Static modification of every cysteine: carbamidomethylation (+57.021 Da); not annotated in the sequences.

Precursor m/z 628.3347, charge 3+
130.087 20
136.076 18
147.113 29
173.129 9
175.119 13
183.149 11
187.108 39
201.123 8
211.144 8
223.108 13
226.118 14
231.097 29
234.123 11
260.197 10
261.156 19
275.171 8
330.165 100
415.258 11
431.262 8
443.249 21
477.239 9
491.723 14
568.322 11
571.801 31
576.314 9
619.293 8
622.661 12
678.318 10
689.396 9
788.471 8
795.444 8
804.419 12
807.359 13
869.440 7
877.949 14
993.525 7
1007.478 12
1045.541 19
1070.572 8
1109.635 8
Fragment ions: 130.087 y1-NH3, 147.113 y1, 261.156 y2, 431.262 y4, 568.322 y5, 622.661 precursor-NH3+++, 795.444 y7, 804.419 y14++, 869.440 y15-NH3++, 877.949 y15++, 1070.572 y9
Possible identities:
1. KFSALHEFQNLHAVNK - 0.99
Mods: none | Bonds covered: 8 of 15 | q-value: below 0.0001 | Stretches of unproven order: S3-E7, F8-Q9, N10-L11, A13-V14

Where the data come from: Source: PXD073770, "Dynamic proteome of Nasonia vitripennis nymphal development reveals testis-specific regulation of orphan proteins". Taxonomy: Nasonia vitripennis. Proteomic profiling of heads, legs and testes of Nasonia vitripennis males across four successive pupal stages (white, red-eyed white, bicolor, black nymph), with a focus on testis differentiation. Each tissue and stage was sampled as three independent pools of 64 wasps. The protein sample was treated with trypsin for digestion. Analysis was carried out on Q Exactive HF.